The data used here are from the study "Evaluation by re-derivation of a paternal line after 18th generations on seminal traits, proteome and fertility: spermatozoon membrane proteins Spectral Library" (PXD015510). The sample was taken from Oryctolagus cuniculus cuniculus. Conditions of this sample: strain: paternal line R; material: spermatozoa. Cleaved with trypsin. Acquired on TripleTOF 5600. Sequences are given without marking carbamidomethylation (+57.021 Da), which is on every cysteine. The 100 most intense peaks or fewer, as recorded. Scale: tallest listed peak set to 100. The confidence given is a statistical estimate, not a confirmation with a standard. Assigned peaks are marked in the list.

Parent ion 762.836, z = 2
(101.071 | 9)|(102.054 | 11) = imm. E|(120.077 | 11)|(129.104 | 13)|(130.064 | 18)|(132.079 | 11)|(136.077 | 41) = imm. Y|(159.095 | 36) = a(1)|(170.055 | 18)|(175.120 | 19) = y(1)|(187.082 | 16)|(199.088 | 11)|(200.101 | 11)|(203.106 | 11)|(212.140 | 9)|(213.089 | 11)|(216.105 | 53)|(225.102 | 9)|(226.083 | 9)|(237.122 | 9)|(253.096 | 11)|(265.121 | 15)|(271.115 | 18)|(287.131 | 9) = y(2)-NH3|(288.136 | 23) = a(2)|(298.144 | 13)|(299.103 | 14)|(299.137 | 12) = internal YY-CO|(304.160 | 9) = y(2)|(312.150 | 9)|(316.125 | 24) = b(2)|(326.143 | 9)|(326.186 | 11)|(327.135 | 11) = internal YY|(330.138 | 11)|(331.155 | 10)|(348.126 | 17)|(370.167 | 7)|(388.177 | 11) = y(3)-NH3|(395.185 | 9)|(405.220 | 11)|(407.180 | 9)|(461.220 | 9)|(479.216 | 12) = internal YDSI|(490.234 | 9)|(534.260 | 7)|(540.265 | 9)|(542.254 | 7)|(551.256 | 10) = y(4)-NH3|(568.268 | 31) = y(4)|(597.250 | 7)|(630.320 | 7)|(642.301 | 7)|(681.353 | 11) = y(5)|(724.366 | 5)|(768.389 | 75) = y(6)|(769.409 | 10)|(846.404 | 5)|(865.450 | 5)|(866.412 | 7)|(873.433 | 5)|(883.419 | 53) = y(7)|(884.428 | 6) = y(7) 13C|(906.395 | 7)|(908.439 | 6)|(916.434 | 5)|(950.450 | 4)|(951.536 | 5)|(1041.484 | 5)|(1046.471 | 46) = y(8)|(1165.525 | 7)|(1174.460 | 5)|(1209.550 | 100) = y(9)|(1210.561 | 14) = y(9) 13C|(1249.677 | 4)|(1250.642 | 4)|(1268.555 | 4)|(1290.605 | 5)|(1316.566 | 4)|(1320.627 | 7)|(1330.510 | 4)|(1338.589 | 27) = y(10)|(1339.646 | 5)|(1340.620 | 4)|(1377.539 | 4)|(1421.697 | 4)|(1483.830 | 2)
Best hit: WEYYDSIYTER (almost certain, 99%)
Modifications: none
Chemical formula: C71H93N15O23
Monoisotopic mass: 1523.6569 Da
Share of listed intensity explained: 50%
Cleavages seen: 9 of 10
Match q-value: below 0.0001
Order not fixed by the main ion series: Y8-T9